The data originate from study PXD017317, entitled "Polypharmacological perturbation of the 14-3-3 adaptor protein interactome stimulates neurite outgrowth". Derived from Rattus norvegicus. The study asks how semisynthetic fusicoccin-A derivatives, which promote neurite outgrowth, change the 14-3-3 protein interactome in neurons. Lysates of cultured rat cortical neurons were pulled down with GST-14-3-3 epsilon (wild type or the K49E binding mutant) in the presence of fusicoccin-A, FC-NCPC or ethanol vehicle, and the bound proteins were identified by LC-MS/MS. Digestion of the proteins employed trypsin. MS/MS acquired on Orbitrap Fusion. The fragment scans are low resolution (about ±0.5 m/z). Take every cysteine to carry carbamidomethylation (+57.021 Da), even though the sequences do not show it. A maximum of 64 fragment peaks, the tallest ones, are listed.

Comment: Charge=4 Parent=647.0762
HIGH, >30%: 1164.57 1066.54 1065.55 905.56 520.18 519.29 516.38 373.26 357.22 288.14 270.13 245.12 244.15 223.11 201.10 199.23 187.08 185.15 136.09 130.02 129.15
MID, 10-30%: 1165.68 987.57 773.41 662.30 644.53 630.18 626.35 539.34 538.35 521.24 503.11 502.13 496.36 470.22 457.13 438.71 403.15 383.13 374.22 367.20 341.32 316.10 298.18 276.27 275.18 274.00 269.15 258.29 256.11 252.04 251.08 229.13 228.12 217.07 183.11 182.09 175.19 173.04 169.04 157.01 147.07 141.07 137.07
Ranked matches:
#1 ISSLDQLVEGESYVCGSIEPFKK: 0.99
Mods: only the fixed ones; Elemental formula: C114H181N27O39S; Calculated mass: 2584.2731 Da; Error: +1.0 ppm; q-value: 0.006; Measured neutral mass: 2584.276 Da
Annotation: 519.29 is y4; 136.09 is Imm-Y; 1065.55 is y9; 129.15 is y1-H2O; 201.10 is b2; 1066.54 is y9+i; 905.56 is y8; 520.18 is y4+i; 1164.57 is y10; 516.38 is b5; 288.14 is b3; 270.13 is b3-H2O; 275.18 is y2; 626.35 is b6-H2O; 1165.68 is y10+i; 147.07 is y1; 173.04 is a2; 383.13 is b4-H2O